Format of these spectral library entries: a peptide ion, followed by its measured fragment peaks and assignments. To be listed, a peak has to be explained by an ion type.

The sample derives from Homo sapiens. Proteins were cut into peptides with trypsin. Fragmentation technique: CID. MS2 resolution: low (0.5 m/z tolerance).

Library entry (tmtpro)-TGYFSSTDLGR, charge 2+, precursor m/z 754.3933
- 272.3, 16 y5-18^2
- 345.3, 65 y3
- 406.3, 16 b1
- 626.4, 17 b3
- 735.2, 12 y7
- 773.6, 21 b4
- 882.6, 12 y8
- 1102.7, 23 y10
- 1163.7, 100 b8
- 1164.8, 20 b8 M+1
- 1276.8, 11 b9
Certainty: near certain, 99%